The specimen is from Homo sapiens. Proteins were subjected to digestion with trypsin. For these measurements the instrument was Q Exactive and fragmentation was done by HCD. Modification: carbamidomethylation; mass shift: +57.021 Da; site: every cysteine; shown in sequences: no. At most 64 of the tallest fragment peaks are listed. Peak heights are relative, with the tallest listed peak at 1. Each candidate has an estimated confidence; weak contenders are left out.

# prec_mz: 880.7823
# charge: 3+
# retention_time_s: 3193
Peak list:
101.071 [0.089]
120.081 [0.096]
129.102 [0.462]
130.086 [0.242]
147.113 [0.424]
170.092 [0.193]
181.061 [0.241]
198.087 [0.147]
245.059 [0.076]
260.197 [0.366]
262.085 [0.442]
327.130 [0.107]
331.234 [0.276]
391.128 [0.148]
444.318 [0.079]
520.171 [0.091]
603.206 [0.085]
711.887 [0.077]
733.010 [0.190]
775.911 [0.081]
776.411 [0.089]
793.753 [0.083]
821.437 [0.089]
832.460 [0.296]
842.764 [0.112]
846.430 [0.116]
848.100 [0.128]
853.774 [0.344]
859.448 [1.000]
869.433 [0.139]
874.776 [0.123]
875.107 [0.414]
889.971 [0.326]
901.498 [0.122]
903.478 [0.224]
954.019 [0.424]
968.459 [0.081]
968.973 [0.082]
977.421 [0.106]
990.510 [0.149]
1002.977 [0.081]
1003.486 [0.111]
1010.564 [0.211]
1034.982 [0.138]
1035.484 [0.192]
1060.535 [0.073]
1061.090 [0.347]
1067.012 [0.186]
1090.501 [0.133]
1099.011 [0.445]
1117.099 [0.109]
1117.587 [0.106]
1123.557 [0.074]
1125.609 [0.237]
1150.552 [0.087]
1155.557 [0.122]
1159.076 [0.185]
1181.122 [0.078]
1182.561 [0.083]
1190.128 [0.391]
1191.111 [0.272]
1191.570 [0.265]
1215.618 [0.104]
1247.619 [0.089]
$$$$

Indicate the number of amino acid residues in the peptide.
Its length is 22 residues.

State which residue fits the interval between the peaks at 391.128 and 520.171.
The gap is 129.043, which matches glutamine (Q) with deamidation, residue mass 129.043.

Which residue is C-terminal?
Lysine, i.e. K.

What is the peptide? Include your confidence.
NM[+15.9949]EQ[+0.9840]TIKDLQHRLDEAEQIALK [99%]

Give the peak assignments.
imm. Q = 101.071 | y1-H2O = 129.102 | y1-NH3 = 130.086 | y1 = 147.113 | b2-CH4SO = 198.087 | b2-NH3 = 245.059 | y2 = 260.197 | b2 = 262.085 | b3-CH4SO = 327.130 | y3 = 331.234 | b3 = 391.128 | y4 = 444.318 | b4 = 520.171 | b5-H2O = 603.206 | y12 2+ = 711.887 | y13 2+ = 775.911 | y13 2+ 13C = 776.411 | y20 3+ = 793.753 | y14 2+ = 832.460 | y21 3+ = 842.764 | precursor-CH4SO 3+ = 859.448 | precursor-H2O 3+ = 874.776 | precursor-NH3 3+ = 875.107 | y15 2+ = 889.971 | y8 = 901.498 | y16 2+ = 954.019 | b8 = 977.421 | y17 2+ = 1010.564 | b17 2+ = 1034.982 | b17 2+ 13C = 1035.484 | y18 2+ = 1061.090 | b9 = 1090.501 | b18 2+ = 1099.011 | y19-NH3 2+ = 1117.099 | y19 2+ = 1125.609 | b19 2+ = 1155.557 | y20-H2O 2+ = 1181.122 | b20-NH3 2+ = 1182.561 | y20 2+ = 1190.128 | b21 2+ = 1247.619